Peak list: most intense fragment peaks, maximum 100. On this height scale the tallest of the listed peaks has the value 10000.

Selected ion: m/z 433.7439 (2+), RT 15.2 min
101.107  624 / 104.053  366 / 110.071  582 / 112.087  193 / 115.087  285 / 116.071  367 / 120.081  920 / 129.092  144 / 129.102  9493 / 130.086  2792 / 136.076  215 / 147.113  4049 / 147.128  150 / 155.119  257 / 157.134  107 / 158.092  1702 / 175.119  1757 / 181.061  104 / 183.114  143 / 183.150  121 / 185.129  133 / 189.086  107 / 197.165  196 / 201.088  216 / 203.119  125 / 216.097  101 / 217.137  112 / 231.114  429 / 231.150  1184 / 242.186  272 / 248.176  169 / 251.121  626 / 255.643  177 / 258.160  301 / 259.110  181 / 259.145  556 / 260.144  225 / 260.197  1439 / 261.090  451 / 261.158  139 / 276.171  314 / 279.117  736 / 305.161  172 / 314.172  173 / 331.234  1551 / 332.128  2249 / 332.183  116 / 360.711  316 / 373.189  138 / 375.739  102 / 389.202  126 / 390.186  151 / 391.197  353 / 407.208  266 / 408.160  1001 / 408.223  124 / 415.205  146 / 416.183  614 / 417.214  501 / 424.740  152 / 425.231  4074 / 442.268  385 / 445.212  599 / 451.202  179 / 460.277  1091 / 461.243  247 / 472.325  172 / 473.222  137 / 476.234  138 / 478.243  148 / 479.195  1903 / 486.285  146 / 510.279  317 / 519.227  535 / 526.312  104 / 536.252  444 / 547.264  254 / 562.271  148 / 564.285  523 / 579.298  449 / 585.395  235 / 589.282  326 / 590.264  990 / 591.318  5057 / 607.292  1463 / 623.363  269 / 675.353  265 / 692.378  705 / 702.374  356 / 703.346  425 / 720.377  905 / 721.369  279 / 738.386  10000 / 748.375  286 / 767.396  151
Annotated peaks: 147.113 [y1 +K], 260.197 [y2 +L], 331.234 [y3 +A], 460.277 [y4 +E], 591.318 [y5 +M], 738.386 [y6 +F], 276.171 [b2 +KF], 407.208 [b3 +M], 536.252 [b4 +E], 607.292 [b5 +A], 720.377 [b6 +L], 129.102 [y1-H2O], 130.086 [y1-NH3], 242.186 [y2-H2O], 442.268 [y4-H2O], 258.160 [b2-H2O], 259.145 [b2-NH3], 389.202 [b3-H2O], 390.186 [b3-NH3], 519.227 [b4-NH3], 589.282 [b5-H2O], 590.264 [b5-NH3], 703.346 [b6-NH3], 101.107 [a1], 248.176 [a2], 579.298 [a5], 692.378 [a6], 424.740 [p-H2O++], 425.231 [p-NH3++], 157.134 [int. AL-CO], 185.129 [int. AL], 201.088 [int. EA], 251.121 [int. FM-CO], 261.090 [int. ME], 279.117 [int. FM], 314.172 [int. EAL], 332.128 [int. MEA], 408.160 [int. FME], 445.212 [int. MEAL], 479.195 [int. FMEA], 104.053 [imm M], 120.081 [imm F]
Proposed sequence: KFMEALK
Confidence in the match: near certain, 99%
Modifications: none
Explained intensity: 79%
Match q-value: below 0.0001
Protein: Chaperone protein HtpG (htpG, B2UP42)
Measured neutral mass: 865.473 Da
Order not fixed by the main ion series: none

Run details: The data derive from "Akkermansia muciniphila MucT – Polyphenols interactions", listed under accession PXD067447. Biological source: Akkermansia muciniphila ATCC BAA-835. Conditions of this sample: strain: MucT (ATCC BAA-835); material: cells; medium: basal medium; treatment: vehicle control; time: 21 h. Cleavage enzyme: trypsin. Instrument: Orbitrap Exploris 480 (fragmentation by HCD).